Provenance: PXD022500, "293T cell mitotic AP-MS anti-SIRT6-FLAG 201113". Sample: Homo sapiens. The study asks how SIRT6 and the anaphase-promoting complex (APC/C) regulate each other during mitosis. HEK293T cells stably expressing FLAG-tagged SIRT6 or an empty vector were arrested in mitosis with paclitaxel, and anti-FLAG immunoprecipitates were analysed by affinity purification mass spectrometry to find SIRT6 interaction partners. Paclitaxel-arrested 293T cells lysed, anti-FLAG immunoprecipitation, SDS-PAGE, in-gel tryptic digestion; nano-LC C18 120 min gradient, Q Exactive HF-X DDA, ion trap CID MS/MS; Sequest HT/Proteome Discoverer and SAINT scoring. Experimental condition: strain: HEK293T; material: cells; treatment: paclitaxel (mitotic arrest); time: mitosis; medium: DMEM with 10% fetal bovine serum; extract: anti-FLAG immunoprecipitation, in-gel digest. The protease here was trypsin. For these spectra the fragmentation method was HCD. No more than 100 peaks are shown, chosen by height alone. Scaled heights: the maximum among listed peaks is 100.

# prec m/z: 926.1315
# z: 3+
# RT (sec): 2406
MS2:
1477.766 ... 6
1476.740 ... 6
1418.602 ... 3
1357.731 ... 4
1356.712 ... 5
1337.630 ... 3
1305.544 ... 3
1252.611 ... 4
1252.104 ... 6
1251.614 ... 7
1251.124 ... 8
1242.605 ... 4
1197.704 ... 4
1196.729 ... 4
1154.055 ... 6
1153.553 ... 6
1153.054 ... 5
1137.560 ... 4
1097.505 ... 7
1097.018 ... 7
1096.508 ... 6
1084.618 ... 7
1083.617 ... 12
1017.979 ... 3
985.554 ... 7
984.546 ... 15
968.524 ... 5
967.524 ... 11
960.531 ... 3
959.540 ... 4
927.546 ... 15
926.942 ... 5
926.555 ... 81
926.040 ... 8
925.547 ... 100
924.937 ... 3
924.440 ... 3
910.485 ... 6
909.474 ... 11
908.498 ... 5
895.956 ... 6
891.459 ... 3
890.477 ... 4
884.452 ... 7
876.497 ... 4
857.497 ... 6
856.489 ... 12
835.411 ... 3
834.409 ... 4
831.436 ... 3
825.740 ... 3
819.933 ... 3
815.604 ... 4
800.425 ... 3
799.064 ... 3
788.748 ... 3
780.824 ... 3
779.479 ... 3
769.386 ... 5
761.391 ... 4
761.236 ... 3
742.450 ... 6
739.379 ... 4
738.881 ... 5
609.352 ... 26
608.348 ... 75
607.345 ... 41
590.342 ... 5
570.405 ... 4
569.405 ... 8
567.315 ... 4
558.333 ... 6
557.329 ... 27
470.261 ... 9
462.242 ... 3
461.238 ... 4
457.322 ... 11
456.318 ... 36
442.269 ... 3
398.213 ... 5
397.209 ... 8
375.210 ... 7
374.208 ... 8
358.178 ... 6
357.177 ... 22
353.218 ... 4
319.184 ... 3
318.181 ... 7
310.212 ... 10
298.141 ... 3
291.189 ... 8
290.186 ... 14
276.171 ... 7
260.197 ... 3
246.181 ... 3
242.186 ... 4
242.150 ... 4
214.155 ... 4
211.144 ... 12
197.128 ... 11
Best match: FKPVIGTWDC(cam)DTC(cam)LVQNK(cam)PEAIK (prob. 90%)
Modified residues: carbamidomethylation on C10, carbamidomethylation on C13 and carbamidomethylation on K18
Formula: C123H194N32O37S2
Precursor mass error: +0.1 ppm
Bonds covered: 10 of 22
Protein's organism: Homo sapiens
Interpreted peaks: {"242.186": "y2-H2O", "260.197": "y2", "276.171": "b2", "298.141": "int(PEA)", "310.212": "int(PVI)", "442.269": "y4-H2O", "557.329": "y5", "558.333": "y5 iso1", "590.342": "y10-NH3++", "742.450": "y6", "834.409": "y21+++", "856.489": "y7", "857.497": "y7 iso1", "924.440": "y15++", "924.937": "y15++ iso1", "967.524": "y8-NH3", "968.524": "y8-NH3 iso1", "984.546": "y8", "985.554": "y8 iso1", "1083.617": "y9", "1084.618": "y9 iso1", "1096.508": "y18++", "1097.018": "y18++ iso1", "1153.054": "y19++", "1153.553": "y19++ iso1", "1154.055": "y19++ iso2", "1242.605": "y21-NH3++", "1251.124": "y21++"}